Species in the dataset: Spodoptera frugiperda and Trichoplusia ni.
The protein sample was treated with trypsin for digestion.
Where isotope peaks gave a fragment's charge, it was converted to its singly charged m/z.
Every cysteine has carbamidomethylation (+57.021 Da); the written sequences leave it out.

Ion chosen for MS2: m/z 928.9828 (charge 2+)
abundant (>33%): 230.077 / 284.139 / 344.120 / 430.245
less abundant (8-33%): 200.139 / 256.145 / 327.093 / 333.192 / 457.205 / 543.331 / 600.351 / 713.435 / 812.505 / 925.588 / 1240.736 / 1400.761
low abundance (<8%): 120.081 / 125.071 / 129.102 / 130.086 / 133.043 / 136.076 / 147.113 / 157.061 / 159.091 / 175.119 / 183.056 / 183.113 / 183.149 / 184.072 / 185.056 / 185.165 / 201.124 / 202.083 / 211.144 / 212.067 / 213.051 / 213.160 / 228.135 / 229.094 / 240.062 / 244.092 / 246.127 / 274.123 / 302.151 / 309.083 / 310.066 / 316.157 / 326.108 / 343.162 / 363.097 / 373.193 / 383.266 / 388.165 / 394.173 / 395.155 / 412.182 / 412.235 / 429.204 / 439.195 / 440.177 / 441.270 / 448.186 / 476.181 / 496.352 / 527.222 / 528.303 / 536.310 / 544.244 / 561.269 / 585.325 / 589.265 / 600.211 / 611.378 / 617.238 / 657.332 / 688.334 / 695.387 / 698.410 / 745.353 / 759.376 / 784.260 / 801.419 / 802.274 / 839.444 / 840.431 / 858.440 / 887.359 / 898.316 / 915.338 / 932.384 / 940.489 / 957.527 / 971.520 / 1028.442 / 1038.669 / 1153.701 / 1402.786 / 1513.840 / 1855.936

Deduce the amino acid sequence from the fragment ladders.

The precursor's neutral mass is 1855.951 Da, given m/z 928.9828 and charge 2+.

y ions in order from the C-terminus, measured from water plus a proton (19.018):
y1 147.113: +128.095 = K
y2 333.192: +186.079 = W
y3 430.245: +97.053 = P
y4 543.331: +113.086 = L/I
y5 600.351: +57.020 = G
y6 713.435: +113.084 = L/I
y7 812.505: +99.070 = V
y8 925.588: +113.083 = L/I
y9 1038.669: +113.081 = L/I
y10 1153.701: +115.032 = D
y11 1240.736: +87.035 = S
y12 1400.761: +160.025 = C(+57.02)
y13 1513.840: +113.079 = L/I
MH+ exceeds the last y ion by 343.12, corresponding to residues not identified by this step

b ions: N-terminus first, starting mass one proton (1.007):
b2 230.077: +229.070 = perhaps D + N (order unknown)
b3 344.120: +114.043 = N
b4 457.205: +113.085 = L/I
b5 617.238: +160.033 = C(+57.02)
b 932.384: +315.146 = residues not identified by this step

So far the sequence reads [229.070]NLCSDLLVLGLPWK, with masses in place of the unread parts. I and L are not distinguished.

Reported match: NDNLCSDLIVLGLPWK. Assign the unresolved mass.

ND accounts for the 229.070 gap (calc. 229.070).
The whole peptide comes to 1855.950 Da, against 1855.951 measured.

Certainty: almost certain, 99%
Peaks accounted for:
- y(1)-H2O, 129.10
- y(1)-NH3, 130.09
- C(cam) immonium, 133.04
- y(1), 147.11
- W immonium, 159.09
- LP-CO internal, 183.15
- IV-CO internal, 185.17
- NL-CO internal, 200.14
- a(2), 202.08
- LP internal, 211.14
- b(2)-H2O, 212.07
- b(2)-NH3, 213.05
- IV internal, 213.16
- NL internal, 228.14
- b(2), 230.08
- LC-CO internal, 246.13
- PW-CO internal, 256.15
- LC internal, 274.12
- PW internal, 284.14
- b(3)-H2O, 326.11
- b(3)-NH3, 327.09
- y(2), 333.19
- DNL internal, 343.16
- b(3), 344.12
- CSD internal, 363.10
- IVLG internal, 383.27
- NLC internal, 388.17
- y(3)-H2O, 412.24
- y(3), 430.25
- b(4)-H2O, 439.20
- b(4)-NH3, 440.18
- DLIV internal, 441.27
- b(4), 457.21
- LCSD internal, 476.18
- y(4), 543.33
- b(5)-NH3, 600.21
- y(5), 600.35
- b(5), 617.24
- y(6), 713.44
- b(7)-NH3, 802.27
- y(7), 812.51
- y(8), 925.59
- b(8), 932.38
- b(9)-NH3, 1028.44
- y(9), 1038.67
- y(10), 1153.70
- y(11), 1240.74
- y(12), 1400.76
- y(13), 1513.84